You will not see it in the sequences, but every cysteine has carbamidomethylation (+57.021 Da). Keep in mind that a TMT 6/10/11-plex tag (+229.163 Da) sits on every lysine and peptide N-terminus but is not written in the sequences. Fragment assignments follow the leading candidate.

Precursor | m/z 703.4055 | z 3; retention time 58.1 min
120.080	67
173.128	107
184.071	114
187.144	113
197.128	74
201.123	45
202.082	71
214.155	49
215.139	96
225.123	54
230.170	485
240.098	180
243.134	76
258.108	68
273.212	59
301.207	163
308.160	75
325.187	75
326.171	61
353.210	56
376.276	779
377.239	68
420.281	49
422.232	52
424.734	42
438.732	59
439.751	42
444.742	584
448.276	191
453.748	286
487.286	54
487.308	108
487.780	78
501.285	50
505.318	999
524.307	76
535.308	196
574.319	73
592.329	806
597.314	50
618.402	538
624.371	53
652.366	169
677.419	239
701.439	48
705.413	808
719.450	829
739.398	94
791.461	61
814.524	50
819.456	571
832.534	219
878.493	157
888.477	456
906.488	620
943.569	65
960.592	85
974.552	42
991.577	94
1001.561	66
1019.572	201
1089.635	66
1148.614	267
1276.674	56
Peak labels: [(376.276, "y1"), (505.318, "y2"), (618.402, "y3"), (719.450, "y4"), (832.534, "y5"), (960.592, "y6"), (1089.635, "y7"), (301.207, "b1"), (448.276, "b2"), (535.308, "b3"), (592.329, "b4"), (705.413, "b5"), (819.456, "b6"), (906.488, "b7"), (1019.572, "b8"), (1148.614, "b9"), (1276.674, "b10"), (487.308, "y2-H2O"), (701.439, "y4-H2O"), (814.524, "y5-H2O"), (943.569, "y6-NH3"), (574.319, "b4-H2O"), (888.477, "b7-H2O"), (1001.561, "b8-H2O"), (273.212, "a1"), (420.281, "a2"), (677.419, "a5"), (791.461, "a6"), (878.493, "a7"), (991.577, "a8"), (173.128, "SL-CO internal"), (184.071, "NS-H2O internal"), (187.144, "LT-CO internal"), (197.128, "LT-H2O internal"), (201.123, "SL internal"), (202.082, "NS internal"), (215.139, "LT internal"), (225.123, "LE-H2O internal"), (240.098, "EQ-H2O internal"), (243.134, "LE internal"), (258.108, "EQ internal"), (120.080, "imm. F"), (230.170, "cleaved tag")]
Call: AFSGLNSLEQLTLEK
Reliability: confident, 99%
Also possible: -
Formula: C89[13C]8H160N20[15N]2O29 | Theoretical neutral mass: 2107.1931 Da | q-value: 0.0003 | Protein's organism: Rattus norvegicus | Order taken from the database: none

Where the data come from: Species: Rattus norvegicus. Recorded for this sample: material: whole brain. Digestion enzyme: trypsin. Fragmentation by HCD; spectra measured on Orbitrap Fusion.